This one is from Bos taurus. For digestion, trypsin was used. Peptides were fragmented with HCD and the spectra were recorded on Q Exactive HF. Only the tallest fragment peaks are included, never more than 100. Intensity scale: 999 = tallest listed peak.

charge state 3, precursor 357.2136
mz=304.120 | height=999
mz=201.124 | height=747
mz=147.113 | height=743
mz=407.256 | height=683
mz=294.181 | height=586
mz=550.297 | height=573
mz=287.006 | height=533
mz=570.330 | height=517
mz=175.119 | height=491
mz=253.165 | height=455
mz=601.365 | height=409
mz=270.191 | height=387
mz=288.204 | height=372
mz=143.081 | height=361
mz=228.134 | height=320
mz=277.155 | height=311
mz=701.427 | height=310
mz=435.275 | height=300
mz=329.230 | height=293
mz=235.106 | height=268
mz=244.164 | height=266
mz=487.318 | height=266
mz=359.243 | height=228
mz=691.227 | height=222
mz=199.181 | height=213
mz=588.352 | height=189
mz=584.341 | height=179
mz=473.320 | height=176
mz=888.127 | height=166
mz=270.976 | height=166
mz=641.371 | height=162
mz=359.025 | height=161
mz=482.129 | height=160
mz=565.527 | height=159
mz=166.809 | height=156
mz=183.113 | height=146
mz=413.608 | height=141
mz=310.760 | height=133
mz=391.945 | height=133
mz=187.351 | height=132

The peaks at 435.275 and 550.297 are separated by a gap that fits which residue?
Between the peaks lies a gap of 115.022, matching aspartate (D), for which the residue mass is 115.027.

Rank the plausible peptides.
LRHLDFLR 99%

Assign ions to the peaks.
y1 +R 175.119
y2 +L 288.204
y3 +F 435.275
y4 +D 550.297
b2 +LR 270.191
b3 +H 407.256
b2-NH3 253.165